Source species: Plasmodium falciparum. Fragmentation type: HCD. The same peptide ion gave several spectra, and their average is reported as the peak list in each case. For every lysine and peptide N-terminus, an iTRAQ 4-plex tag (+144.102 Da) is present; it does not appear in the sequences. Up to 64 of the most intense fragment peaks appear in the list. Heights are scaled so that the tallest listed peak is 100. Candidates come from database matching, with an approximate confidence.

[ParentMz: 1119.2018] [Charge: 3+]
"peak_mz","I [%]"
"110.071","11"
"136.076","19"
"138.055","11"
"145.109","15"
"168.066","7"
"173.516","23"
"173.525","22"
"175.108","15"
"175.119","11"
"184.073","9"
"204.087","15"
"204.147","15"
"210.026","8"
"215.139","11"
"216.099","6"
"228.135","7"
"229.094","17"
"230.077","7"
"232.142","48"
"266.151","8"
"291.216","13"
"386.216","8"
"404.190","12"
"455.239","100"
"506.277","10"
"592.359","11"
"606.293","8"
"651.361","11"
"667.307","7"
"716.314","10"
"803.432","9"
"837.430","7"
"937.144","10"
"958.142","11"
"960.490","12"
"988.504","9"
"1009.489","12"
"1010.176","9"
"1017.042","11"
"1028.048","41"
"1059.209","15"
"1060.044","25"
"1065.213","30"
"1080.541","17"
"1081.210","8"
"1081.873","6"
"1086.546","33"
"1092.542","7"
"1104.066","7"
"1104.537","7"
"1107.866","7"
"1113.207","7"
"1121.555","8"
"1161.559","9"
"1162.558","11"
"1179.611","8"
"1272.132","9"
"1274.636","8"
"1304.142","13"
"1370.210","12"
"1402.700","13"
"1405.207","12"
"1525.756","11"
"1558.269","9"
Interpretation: SPGS(ph)PVGEGTGSPPKWQIGEQEFEALM(ox)R
How sure: fairly confident
Monoisotopic mass: 3354.5835 Da
Share of listed intensity explained: 49%
Bond coverage: 7 of 27
Order taken from the database: P2-G3, S4-V6, G7-S12, P13-Q17, I18-E24, A25-M27
Peaks accounted for: 455.24 (b4-H3PO4), 232.14 (b1), 1028.05 (y16-CH4SO^2+), 1086.55 (precursor-H3PO4^3+), 1060.04 (y16^2+), 145.11 (cleaved tag), 204.15 (a1), 1402.70 (y12-CH4SO), 1304.14 (y22^2+), 1009.49 (b17^2+), 651.36 (b6-H3PO4), 1162.56 (y10-CH4SO iso1), 1017.04 (b18-H3PO4^2+), 175.12 (y1), 506.28 (y4), 1161.56 (y10-CH4SO), 1272.13 (y22-CH4SO^2+), 803.43 (b15-H3PO4^2+), 386.22 (b3), 1274.64 (y11-CH4SO), 1113.21 (precursor-H2O^3+), 837.43 (b8-H3PO4), 1104.54 (y9-CH4SO), 216.10 (GTG internal)